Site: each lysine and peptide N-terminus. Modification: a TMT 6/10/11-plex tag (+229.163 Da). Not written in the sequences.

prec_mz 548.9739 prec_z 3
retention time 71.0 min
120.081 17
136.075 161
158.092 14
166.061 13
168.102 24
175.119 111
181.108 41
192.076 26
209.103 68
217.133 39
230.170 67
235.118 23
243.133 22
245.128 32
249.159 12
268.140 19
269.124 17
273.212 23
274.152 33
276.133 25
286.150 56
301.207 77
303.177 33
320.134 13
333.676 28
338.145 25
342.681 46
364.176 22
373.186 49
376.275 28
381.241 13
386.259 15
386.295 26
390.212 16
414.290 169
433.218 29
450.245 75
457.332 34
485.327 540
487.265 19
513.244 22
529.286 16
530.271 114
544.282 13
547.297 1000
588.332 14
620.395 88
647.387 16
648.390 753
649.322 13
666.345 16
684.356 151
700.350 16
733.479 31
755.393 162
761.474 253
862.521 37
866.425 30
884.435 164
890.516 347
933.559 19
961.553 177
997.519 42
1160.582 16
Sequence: ALAYIEAHPFQR, probability 99%
Calculated monoisotopic mass: 1643.8987 Da
Error: +0.7 ppm
Matched intensity: 94%
Bond coverage: 11 of 11
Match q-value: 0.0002
Precursor neutral mass: 1643.900 Da
Annotation: 175.119: y1, 303.177: y2, 450.245: y3, 547.297: y4, 274.152: y4^2, 684.356: y5, 342.681: y5^2, 755.393: y6, 884.435: y7, 997.519: y8, 1160.582: y9, 301.207: b1, 414.290: b2, 485.327: b3, 648.390: b4, 761.474: b5, 890.516: b6, 961.553: b7, 158.092: y1-NH3, 286.150: y2-NH3, 433.218: y3-NH3, 529.286: y4-H2O, 530.271: y4-NH3, 866.425: y7-H2O, 273.212: a1, 386.295: a2, 457.332: a3, 620.395: a4, 733.479: a5, 862.521: a6, 933.559: a7, 181.108: int AH-CO, 209.103: int AH, 217.133: int PF-CO, 235.118: int HP, 243.133: int IE, 245.128: int PF, 276.133: int FQ, 320.134: int EAH-H2O, 338.145: int EAH, 373.186: int PFQ, 120.081: imm F, 136.075: imm Y, 230.170: cleaved tag

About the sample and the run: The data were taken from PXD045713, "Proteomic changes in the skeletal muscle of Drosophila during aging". Sampled organism(s): Drosophila melanogaster. Protease: trypsin. Which instrument and fragmentation? Orbitrap Fusion and HCD.